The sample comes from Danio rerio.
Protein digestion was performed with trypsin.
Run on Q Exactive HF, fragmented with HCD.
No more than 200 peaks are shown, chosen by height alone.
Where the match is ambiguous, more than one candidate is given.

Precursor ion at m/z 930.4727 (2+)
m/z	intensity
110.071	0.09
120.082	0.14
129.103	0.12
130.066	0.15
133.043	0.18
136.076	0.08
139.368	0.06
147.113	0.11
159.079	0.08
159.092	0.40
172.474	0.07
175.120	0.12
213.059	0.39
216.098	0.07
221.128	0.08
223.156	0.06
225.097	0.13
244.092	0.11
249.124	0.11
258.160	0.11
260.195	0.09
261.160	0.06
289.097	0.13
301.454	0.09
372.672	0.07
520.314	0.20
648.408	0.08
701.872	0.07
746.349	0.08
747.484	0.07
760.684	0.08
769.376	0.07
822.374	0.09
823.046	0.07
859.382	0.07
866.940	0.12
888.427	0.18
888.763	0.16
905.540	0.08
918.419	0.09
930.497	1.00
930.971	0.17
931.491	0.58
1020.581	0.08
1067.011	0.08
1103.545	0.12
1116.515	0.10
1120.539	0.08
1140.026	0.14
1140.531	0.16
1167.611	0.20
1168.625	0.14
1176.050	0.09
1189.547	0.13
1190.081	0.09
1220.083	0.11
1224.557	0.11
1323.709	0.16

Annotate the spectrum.
120.082 = imm F, 129.103 = y1-H2O, 133.043 = imm C(cam), 136.076 = imm Y, 147.113 = y1, 221.128 = a2, 249.124 = b2, 260.195 = y2, 520.314 = y4, 648.408 = y5, 747.484 = y6, 822.374 = b7-H2O, 905.540 = y8, 1020.581 = y9, 1323.709 = y12

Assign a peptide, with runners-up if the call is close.
1. TFC(cam)QGVFDGTVKPYLK	very strong

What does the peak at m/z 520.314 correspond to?
Ion y4 is the peak at m/z 520.314: the last 4 residues (PYLK), charge 1+.

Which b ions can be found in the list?
b2.